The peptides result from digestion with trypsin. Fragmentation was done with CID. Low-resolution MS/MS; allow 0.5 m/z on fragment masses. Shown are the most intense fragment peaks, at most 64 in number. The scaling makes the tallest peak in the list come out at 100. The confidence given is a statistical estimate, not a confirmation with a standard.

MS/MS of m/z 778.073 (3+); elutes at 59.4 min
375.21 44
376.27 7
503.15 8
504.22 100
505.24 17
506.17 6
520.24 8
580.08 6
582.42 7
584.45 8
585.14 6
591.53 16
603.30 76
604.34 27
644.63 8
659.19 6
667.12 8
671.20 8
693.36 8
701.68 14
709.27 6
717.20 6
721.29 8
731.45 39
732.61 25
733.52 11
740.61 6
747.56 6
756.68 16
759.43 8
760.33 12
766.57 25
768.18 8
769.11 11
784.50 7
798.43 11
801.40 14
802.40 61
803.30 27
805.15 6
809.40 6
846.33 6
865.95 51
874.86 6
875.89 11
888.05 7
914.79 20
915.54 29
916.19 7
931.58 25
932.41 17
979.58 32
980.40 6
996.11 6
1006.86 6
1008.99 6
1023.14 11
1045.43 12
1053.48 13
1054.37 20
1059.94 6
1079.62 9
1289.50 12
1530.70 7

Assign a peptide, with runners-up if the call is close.
ILDELTLC[Carbamidomethyl]KSDLEAQVESLR
Est. probability: 99%

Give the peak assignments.
y3+ at 375.21, y3+ 13C at 376.27, y4+ at 504.22, y4+ 13C at 505.24, b5+ at 584.45, y5+ at 603.30, y5+ 13C at 604.34, b12++ at 701.68, y6+ at 731.45, y7-H2O+ at 784.50, b7+ at 798.43, b14++ at 801.40, y7+ at 802.40, y7+ 13C at 803.30, y15++ at 874.86, b16++ at 914.79, y16++ or y8+ at 931.58, b17++ at 979.58, y17++ at 996.11, b18++ at 1023.14, y18++ at 1053.48, b19++ at 1079.62, b13+ at 1530.70

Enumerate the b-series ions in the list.
b5, b7, b12, b13, b14, b16, b17, b18 and b19.

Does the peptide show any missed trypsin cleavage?
The number of missed sites is 1: after K9.

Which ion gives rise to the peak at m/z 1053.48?
You are looking at y18++ at m/z 1053.48, which corresponds to the last 18 residues (DELTLCKSDLEAQVESLR), charge 2+.

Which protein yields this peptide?
Keratin, type I cuticular Ha4 (Krt34, Q9D646), residues 165 to 184 (not unique: other genes encoding it, 1).